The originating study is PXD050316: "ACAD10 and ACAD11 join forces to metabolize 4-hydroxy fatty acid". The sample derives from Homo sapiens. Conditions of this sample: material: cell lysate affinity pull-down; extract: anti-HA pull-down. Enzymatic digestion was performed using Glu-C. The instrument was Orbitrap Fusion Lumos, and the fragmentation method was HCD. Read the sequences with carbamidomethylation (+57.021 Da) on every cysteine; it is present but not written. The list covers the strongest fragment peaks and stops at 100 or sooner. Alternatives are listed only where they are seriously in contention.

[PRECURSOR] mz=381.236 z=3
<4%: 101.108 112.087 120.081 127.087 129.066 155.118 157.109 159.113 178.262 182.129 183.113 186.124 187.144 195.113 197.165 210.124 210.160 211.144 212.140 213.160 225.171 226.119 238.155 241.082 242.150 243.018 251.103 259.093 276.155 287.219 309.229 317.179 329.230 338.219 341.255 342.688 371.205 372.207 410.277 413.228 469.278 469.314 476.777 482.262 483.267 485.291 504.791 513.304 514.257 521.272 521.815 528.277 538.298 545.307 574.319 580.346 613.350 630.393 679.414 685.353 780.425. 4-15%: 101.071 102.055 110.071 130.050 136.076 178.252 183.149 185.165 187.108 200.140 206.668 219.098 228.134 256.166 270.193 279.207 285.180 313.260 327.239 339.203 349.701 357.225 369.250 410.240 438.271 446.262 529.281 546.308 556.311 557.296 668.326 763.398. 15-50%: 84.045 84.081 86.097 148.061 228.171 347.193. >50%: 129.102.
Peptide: VKVLQQVKAE
Match probability: 99%
Molecular formula: C51H92N14O15 | Bond coverage: 8 of 9 | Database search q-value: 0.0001 | Source protein: Myosin-10 (MYH10, P35580) | Position in protein: 1240-1249 | Measured neutral mass: 1140.686 Da | Order taken from the database: L4-Q5
Peaks accounted for: 84.045 [immonium E-H2O], 84.081 [immonium K-NH3], 86.097 [immonium L/I], 101.071 [immonium Q], 101.108 [immonium K], 102.055 [immonium E], 130.050 [y1-H2O], 148.061 [y1], 155.118 [b3-H2O^2+], 210.160 [b2-H2O], 211.144 [b2-NH3], 219.098 [y2], 228.171 [b2], 309.229 [b3-H2O], 327.239 [b3], 341.255 [KVL internal], 342.688 [y6-H2O^2+], 347.193 [y3], 446.262 [y4], 469.278 [VLQQ internal], 469.314 [KVLQ internal], 513.304 [y9-NH3^2+], 521.815 [y9^2+], 556.311 [y5-H2O], 557.296 [y5-NH3], 574.319 [y5], 679.414 [b6-NH3], 685.353 [y6-NH3]